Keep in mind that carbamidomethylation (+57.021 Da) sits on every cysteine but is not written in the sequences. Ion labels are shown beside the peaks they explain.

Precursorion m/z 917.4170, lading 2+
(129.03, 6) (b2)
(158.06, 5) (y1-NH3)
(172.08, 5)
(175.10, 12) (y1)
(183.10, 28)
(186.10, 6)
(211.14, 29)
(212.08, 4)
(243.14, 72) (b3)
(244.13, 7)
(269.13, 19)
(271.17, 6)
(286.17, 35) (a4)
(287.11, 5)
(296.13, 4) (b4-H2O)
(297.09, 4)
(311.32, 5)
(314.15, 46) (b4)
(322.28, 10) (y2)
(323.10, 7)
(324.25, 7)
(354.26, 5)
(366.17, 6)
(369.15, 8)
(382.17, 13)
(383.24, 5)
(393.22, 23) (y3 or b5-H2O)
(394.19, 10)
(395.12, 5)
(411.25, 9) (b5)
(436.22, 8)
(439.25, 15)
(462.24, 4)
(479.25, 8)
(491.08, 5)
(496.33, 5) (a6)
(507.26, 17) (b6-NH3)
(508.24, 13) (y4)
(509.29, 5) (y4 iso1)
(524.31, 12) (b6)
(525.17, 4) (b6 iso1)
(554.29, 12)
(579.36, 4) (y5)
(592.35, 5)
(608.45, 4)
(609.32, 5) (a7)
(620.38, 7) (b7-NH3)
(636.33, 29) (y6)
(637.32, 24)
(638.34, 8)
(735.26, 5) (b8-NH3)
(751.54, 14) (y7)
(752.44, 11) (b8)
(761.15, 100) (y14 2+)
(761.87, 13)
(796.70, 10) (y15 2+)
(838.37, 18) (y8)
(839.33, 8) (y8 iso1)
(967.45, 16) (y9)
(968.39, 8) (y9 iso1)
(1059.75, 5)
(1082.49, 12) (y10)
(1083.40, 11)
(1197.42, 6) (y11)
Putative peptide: AGNAPLIDDESDGADAFR, 99%
Formula: C76H116N22O31 | Monoisotopic mass: 1832.8177 Da | Explained intensity: 63% | Backbone bonds with an ion: 15 of 17 | Protein: Arginine biosynthesis bifunctional protein ArgJ (argJ, A0A147HY97) | Observed mass: 1832.819 Da | Order taken from the database: A1-G2, D15-A16

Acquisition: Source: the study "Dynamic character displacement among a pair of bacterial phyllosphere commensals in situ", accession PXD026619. Species in the dataset: Rhizobium sp. Leaf68 and Sphingomonas sp. Leaf257. Protease: trypsin. Peptides were fragmented with HCD and the spectra were recorded on Orbitrap Fusion. Fragment tolerance: 0.5 m/z.